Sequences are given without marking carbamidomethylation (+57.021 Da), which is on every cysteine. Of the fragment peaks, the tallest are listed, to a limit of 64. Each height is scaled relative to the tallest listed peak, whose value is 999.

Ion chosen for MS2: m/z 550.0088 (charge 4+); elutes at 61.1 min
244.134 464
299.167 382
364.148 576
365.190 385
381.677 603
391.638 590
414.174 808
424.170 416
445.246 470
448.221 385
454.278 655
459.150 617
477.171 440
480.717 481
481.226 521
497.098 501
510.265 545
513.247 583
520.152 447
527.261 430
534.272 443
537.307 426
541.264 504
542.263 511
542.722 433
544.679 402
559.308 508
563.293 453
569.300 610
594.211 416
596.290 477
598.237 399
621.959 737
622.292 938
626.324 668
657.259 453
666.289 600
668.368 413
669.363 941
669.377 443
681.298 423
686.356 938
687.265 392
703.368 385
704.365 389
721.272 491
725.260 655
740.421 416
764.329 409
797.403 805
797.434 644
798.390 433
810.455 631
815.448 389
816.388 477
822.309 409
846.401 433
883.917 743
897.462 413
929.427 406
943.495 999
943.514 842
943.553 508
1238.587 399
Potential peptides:
1) GLYPDMDPEHVGAFVDAVHK - 0.90
Calculated mass: 2196.0310 Da | Precursor mass error: -11.3 ppm | Bonds covered: 8 of 19 | Protein: Uroporphyrinogen decarboxylase (UROD, P06132) | Measured neutral mass: 2196.006 Da | Termini: one end was not made by the enzyme | Residues whose order the peaks leave open: G1-Y3, D5-D7, P8-V11, G12-A13, A17-K20
Identified fragments: 454.278 (y4) | 569.300 (y5) | 668.368 (y6) | 815.448 (y7) | 943.495 (y9) | 703.368 (y13++) | 883.917 (y16++) | 621.959 (y17+++) | 797.434 (y7-H2O) | 622.292 (y17+++ isotope)

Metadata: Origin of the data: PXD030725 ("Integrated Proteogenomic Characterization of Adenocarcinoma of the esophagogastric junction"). Organism of origin: Homo sapiens. Experimental condition: material: esophagogastric junction tissue. Proteins were cut into peptides with trypsin. Run on autoflex.